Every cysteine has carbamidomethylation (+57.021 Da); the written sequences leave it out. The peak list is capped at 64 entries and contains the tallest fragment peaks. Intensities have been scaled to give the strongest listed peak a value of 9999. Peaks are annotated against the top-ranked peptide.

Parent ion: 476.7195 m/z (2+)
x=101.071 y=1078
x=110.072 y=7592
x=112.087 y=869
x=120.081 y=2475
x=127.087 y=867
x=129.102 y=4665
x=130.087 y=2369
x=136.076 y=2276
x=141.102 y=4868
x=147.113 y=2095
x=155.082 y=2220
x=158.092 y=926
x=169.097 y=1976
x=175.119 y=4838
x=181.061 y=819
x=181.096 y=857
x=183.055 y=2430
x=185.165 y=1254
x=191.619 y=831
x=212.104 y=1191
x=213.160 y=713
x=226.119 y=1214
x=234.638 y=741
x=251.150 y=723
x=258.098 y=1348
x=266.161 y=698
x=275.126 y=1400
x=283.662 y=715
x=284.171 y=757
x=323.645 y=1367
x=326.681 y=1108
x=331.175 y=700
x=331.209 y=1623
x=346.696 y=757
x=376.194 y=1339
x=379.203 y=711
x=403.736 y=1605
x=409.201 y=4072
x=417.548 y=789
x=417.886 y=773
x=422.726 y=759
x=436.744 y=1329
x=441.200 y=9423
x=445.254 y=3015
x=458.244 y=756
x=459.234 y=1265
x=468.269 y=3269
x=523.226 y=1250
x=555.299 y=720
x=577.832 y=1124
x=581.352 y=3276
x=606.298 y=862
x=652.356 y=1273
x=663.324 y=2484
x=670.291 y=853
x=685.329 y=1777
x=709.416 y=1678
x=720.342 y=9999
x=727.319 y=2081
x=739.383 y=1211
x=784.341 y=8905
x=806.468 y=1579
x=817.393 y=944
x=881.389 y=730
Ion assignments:
- 175.12: y1 +R
- 376.19: y3 +SN
- 523.23: y4 +M[Oxidation]
- 670.29: y5 +F
- 727.32: y6 +G
- 784.34: y7 +G
- 881.39: y8 +P
- 441.20: y8++
- 169.10: b2 +AP
- 226.12: b3 +G
- 158.09: y1-NH3
- 459.23: y4-CH4SO
- 606.30: y5-CH4SO
- 663.32: y6-CH4SO
- 720.34: y7-CH4SO
- 817.39: y8-CH4SO
- 409.20: y8-CH4SO++
- 141.10: a2
- 212.10: int PGG
- 112.09: immonium R-NH3
- 120.08: immonium F
Possible peptides:
1) APGGFM[Oxidation]SNR | confident, 99%
Chemical formula: C39H61N13O13S; Calculated mass: 951.4233 Da; Mass error: +1.3 ppm; Bonds covered: 7 of 8; Source protein: N-terminal kinase-like protein (SCYL1, Q96KG9); Residues: 263-271; Protein's organism: Homo sapiens; Measured neutral mass: 951.424 Da

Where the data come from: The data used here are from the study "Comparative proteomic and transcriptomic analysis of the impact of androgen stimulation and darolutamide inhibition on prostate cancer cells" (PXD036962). Sampled organism(s): Homo sapiens. Sample conditions: strain: VCaP; material: prostate cancer cell line. The proteins had been digested by trypsin. Acquisition: HCD on Q Exactive Plus.